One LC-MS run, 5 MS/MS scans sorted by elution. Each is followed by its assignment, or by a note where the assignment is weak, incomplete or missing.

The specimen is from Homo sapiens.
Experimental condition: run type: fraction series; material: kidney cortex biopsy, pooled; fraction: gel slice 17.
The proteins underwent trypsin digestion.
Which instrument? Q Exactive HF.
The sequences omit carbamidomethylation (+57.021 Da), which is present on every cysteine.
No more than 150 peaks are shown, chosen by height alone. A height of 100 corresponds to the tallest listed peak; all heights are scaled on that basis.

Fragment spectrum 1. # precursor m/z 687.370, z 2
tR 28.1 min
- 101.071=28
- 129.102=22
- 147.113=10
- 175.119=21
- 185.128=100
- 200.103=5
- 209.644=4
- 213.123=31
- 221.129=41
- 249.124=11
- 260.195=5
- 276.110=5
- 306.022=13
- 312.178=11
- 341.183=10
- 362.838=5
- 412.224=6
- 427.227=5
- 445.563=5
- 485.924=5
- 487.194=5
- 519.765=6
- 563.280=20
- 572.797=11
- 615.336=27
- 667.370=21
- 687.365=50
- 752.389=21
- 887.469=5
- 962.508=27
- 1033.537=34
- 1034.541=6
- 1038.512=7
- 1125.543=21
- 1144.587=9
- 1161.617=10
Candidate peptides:
1. (+26)-SVQATTENKELK, less likely, 30%
2. none of these, more likely than not, 70%
Fragment annotation:
a2 185.128
parent^2+ 687.365
y9 1033.537
b2 213.123
imm(Q) 101.071
y8 962.508
y1-18 129.102
y10-17^2+ 572.797
y1 147.113
b3 341.183
y10 1161.617
y10-17 1144.587
b4 412.224
y9 13C 1034.541
y2 260.195
internal QA 200.103

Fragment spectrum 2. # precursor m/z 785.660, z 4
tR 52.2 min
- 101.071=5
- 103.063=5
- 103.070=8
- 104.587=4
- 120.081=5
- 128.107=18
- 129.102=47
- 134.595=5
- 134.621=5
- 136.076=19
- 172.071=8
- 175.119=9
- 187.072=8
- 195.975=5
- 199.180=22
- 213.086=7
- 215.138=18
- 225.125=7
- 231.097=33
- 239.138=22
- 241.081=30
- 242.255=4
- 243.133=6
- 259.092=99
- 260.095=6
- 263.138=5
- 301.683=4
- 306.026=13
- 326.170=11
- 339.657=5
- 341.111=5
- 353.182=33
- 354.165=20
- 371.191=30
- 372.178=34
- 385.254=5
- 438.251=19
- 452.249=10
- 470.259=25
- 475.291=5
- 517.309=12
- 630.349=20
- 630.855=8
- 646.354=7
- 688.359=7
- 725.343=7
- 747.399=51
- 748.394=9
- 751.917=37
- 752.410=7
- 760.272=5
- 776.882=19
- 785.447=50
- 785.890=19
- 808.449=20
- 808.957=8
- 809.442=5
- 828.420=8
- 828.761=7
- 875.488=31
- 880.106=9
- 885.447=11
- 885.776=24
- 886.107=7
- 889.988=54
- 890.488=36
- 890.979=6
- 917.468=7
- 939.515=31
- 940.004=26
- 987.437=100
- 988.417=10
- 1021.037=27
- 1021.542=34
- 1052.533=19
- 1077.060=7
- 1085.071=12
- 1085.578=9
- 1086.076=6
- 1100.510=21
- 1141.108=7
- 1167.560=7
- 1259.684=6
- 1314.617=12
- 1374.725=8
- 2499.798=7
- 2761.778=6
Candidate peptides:
1. EEIIGNGEQQYVYLKDGDVIKTEGATLR via the M+1 peak, more likely than not, 70%
2. EEIIGN(deam)GEQQYVYLKDGDVIKTEGATLR, less likely, 25%
From protein: Endoribonuclease LACTB2 (LACTB2, Q53H82)
Fragment annotation, assuming the first:
b2 259.092
y16^2+ 889.988
y7 747.399
y14^2+ 751.917
y16^2+ 13C 890.488
y18^2+ 13C 1021.542
b3 372.178
a2 231.097
y17^2+ 939.515
y8 875.488
b2-18 241.081
y18^2+ 1021.037
y24^3+ 13C 885.776
b3-18 354.165
y12^2+ 630.349
y15^2+ 808.449
imm(Y) 136.076
y8^2+ 438.251
internal TL 215.138
y19^2+ 1085.071
y5 517.309
y24^3+ 885.447
y19^2+ 13C 1085.578
y1 175.119
y13 1374.725
y15^2+ 13C 808.957
internal GN 172.071
y12^2+ 13C 630.855
y22^3+ 828.420
internal GE 187.072
y22^3+ 13C 828.761
internal EI-18 225.125
b25^3+ 917.468
y6 646.354
y24^3+ 13C2 886.107
y19^2+ 13C2 1086.076
y12 1259.684
b2 13C 260.095
internal EI 243.133
internal YV 263.138
imm(Q) 101.071

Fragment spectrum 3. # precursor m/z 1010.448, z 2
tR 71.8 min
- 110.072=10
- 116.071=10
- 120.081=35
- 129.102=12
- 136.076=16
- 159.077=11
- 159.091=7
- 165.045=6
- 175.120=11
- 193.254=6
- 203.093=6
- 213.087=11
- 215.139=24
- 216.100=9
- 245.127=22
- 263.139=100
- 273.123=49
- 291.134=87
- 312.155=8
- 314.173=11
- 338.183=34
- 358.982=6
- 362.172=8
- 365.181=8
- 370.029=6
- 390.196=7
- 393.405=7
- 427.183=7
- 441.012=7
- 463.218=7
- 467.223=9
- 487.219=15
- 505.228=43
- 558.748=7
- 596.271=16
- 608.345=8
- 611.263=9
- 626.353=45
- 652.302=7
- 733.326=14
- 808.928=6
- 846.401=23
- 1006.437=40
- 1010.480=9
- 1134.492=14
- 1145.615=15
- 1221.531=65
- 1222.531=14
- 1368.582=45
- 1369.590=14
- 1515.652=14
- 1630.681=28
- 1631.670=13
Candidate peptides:
1. (ac)-TFVDFFSQCLHEEYR, highly likely, 85%
2. none of these, less likely, 15%
Share of listed intensity explained: 73%
From protein: Very-long-chain 3-oxoacyl-CoA reductase (HSD17B12, Q53GQ0)
Fragment annotation:
a2 263.139
b2 291.134
y9 1221.531
b2-18 273.123
y10 1368.582
b4 505.228
y7 1006.437
imm(F) 120.081
y2 338.183
y12 1630.681
y6 846.401
imm(Y) 136.076
y4 596.271
b4-18 487.219
y11 1515.652
y5 733.326
y10 13C 1369.590
y9 13C 1222.531
y8 1134.492
y1 175.120
imm(H) 110.072
a1 116.071
y9^2+ 611.263
y3 467.223
internal FVD 362.172
y8-18^2+ 558.748
b5 652.302
b3 390.196

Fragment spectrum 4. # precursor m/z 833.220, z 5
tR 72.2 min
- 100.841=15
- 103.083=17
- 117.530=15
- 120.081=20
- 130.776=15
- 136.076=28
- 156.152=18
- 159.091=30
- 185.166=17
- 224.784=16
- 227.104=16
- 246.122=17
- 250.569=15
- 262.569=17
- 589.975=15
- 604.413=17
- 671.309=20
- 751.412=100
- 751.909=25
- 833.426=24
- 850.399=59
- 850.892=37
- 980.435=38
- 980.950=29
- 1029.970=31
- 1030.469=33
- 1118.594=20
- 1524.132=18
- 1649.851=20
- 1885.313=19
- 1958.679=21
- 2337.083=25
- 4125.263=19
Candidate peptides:
1. VYGSVYHINHGNPFNMEVLVDSWPEYQMVIIRPQK via the M+2 peak, about even, 60%
2. none of these, about even, 40%
Fragment annotation:
y12^2+ 751.412
b15^2+ 850.399
b17^2+ 980.435
b18^2+ 13C 1030.469
b18^2+ 1029.970
imm(W) 159.091
imm(Y) 136.076
y12^2+ 13C 751.909
b12^2+ 671.309
imm(F) 120.081

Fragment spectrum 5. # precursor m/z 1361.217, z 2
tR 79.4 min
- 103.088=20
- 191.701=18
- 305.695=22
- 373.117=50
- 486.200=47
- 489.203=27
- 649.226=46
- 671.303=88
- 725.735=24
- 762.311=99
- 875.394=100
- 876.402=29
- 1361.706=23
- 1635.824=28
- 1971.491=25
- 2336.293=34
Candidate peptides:
1. (+26)-YSPDCIIIVVSNPVDILTYVTWK, about even, 40%
2. none of these, about even, 60%
Fragment annotation:
b7 875.394
b6 762.311
internal PDC 373.117
internal PDCI 486.200
b5 649.226
b7 13C 876.402
b4 489.203